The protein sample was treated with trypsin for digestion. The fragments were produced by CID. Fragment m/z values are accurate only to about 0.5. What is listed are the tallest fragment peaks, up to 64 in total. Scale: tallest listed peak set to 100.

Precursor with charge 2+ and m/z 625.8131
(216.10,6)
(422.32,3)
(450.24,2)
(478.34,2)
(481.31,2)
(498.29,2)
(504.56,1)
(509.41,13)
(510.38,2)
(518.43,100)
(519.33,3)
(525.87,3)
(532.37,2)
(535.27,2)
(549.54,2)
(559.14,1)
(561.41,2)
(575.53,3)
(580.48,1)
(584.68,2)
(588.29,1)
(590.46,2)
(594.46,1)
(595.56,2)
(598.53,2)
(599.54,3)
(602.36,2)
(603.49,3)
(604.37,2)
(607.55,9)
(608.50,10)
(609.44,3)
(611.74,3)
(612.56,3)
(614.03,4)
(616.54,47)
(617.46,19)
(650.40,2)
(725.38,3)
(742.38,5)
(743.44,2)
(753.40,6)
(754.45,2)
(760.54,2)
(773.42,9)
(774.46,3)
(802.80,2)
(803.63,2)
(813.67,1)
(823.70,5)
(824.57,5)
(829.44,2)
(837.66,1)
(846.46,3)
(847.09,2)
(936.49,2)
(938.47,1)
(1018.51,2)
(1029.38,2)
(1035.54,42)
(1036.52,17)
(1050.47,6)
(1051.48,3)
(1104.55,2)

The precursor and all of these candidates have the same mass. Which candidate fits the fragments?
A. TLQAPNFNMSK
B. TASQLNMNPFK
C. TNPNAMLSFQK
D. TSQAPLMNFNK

Option: C; peptide: TNPNAMLSFQK. b and y ions that find a matching peak: 5 for A, 2 for B, 13 for C and 3 for D.

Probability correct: 0.99
Ions assigned: b2 = 216.10, y3 = 422.32, b5-NH3 = 481.31, b5 = 498.29, y4 or y9-H2O++ = 509.41, y9++ = 518.43, parent-H2O++ = 616.54, b7-NH3 = 725.38, b7 = 742.38, b7 isotope = 743.44, y6 = 753.40, y6 isotope = 754.45, y7 = 824.57, b8 = 829.44, y9 = 1035.54, y9 isotope = 1036.52, b10 = 1104.55